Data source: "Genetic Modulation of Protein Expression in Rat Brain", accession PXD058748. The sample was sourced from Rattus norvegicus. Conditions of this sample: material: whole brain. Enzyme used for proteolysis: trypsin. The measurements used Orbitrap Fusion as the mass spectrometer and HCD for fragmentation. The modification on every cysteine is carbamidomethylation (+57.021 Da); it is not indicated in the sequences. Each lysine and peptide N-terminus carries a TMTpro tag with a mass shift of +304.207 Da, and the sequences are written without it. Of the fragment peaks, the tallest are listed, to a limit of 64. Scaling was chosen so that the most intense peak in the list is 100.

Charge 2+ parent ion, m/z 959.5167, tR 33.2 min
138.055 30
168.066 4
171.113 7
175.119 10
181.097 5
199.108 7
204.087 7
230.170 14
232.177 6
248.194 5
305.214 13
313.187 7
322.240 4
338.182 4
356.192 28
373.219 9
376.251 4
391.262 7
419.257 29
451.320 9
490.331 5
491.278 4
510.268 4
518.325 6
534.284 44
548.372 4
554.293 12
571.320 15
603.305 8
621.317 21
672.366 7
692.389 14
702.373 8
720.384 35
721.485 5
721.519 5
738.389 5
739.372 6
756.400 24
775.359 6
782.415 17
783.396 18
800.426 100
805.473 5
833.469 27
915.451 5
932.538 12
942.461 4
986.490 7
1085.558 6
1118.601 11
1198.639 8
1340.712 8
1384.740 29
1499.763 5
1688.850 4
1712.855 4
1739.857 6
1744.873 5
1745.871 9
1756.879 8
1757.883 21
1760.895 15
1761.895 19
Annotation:
175.119 y1 +R
373.219 y3 +PT
571.320 y5 +PT
672.366 y6 +T
800.426 y7 +Q
915.451 y8 +D
986.490 y9 +A
1085.558 y10 +V
1198.639 y11 +I
1384.740 y13 +SV
1499.763 y14 +D
419.257 b1 +N
534.284 b2 +D
621.317 b3 +S
720.384 b4 +V
833.469 b5 +I
932.538 b6 +V
1118.601 b8 +AD
356.192 y3-NH3
554.293 y5-NH3
782.415 y7-H2O
783.396 y7-NH3
603.305 b3-H2O
702.373 b4-H2O
391.262 a1
692.389 a4
805.473 a5
171.113 internal-VA
181.097 internal-TP-H2O
199.108 internal-TP
305.214 tag ion
Likeliest peptide: NDSVIVADQTPTPTR
Assignment confidence: near certain
Could also be: none
Chemical formula: C75[13C]7H137N21[15N]2O29; Theoretical neutral mass: 1917.0128 Da; Error: +3.1 ppm; Matched intensity: 66%; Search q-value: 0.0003; Source protein: Cyclic AMP-dependent transcription factor ATF-2 (Atf2, Q00969); Location: 42-56; Order not fixed by the main ion series: P11-T12, P13-T14